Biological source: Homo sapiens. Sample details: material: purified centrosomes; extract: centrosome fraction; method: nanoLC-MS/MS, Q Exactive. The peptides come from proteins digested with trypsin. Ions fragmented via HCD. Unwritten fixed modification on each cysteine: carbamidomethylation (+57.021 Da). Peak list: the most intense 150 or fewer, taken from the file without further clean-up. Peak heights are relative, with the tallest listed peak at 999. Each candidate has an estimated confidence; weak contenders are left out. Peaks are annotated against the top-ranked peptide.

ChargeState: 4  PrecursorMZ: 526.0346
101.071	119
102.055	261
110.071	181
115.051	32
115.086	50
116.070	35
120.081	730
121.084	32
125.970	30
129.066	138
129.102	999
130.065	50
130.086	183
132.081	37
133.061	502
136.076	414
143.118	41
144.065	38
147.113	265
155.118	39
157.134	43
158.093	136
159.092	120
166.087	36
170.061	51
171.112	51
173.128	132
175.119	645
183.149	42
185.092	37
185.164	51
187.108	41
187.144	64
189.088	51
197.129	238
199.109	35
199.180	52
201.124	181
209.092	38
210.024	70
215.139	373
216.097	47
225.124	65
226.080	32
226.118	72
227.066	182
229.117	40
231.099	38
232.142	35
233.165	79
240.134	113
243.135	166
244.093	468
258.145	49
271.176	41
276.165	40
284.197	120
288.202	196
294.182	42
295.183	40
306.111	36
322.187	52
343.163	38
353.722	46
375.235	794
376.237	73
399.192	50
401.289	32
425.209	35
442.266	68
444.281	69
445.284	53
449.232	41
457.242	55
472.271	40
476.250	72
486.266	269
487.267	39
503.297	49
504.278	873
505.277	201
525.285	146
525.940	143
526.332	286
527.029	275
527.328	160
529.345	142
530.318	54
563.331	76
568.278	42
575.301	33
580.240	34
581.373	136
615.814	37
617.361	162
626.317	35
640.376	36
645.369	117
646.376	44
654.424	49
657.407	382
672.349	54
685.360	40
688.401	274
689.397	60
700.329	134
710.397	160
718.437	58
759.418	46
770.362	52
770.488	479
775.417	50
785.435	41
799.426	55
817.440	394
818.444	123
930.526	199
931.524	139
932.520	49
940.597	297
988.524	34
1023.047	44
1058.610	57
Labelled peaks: immonium Q (101.071), immonium E (102.055), y1-NH3 (158.093), y1 (175.119), a2 (216.097), b2-H2O (226.080), b2-NH3 (227.066), b2 (244.093), y2-NH3 (271.176), y2 (288.202), b3 (343.163), y3 (375.235), y3+i (376.237), int KLEA (442.266), int VNKD (457.242), y4-H2O (486.266), y4-H2O+i (487.267), y4 (504.278), y4+i (505.277), b5-NH3 (568.278), y5 (617.361), y6 (688.401), b6 (700.329), b14^2 (799.426), y7 (817.440), y7+i (818.444), y8 (930.526), y8+i (931.524), y8+2i (932.520), y9 (1058.610)
Candidate: DQVNKDLTEKLEALESLR
Reliability: 99%
Next best: -
Formula: C89H153N25O33
Calculated mass: 2100.1063 Da
Explained intensity: 37%
Cleavages seen: 12 of 17
Protein: Rootletin (CROCC, Q5TZA2)
Residues: 417-434
Species: Homo sapiens
Residues whose order the peaks leave open: D1-Q2, N4-D6, L7-E9